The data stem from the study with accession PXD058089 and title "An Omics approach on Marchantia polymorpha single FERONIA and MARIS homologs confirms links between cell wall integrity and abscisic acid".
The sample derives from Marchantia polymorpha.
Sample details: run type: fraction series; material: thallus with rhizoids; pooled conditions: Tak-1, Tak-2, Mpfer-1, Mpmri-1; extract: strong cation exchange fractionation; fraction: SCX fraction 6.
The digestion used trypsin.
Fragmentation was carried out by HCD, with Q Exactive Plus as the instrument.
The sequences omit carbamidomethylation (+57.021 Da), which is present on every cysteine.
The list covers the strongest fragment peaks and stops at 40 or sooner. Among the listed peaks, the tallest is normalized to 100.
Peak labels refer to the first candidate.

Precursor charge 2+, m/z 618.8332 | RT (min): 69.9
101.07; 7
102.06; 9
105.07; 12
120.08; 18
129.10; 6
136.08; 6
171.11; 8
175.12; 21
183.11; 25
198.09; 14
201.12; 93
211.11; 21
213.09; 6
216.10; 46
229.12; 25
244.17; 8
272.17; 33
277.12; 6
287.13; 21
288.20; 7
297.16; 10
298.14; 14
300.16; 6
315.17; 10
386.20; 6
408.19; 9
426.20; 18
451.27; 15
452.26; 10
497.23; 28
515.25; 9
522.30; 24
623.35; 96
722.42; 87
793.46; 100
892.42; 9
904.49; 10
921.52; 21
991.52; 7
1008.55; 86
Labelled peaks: y1 at 175.12, y2 at 288.20, y3 at 451.27, y4 at 522.30, y5 at 623.35, y6 at 722.42, y7 at 793.46, y8 at 921.52, y9 at 1008.55, b2 at 229.12, b5 at 515.25, y8-NH3 at 904.49, y9-NH3 at 991.52, b2-H2O at 211.11, b3-H2O at 298.14, b4-H2O at 426.20, b5-H2O at 497.23, a1 at 102.06, a2 at 201.12, internal AV at 171.11, internal SQ-H2O at 198.09, internal SQ at 216.10, internal SQA at 287.13, internal VSQ-H2O at 297.16, internal VSQ at 315.17, internal VSQA at 386.20, immonium Q at 101.07, immonium Y at 136.08
Top hit: EVSQAVTAYLR
Confidence: almost certain
Alternative assignments: nothing close
Mods: none
Share of listed intensity explained: 85%
Bonds covered: 9 of 10
Precursor neutral mass: 1235.652 Da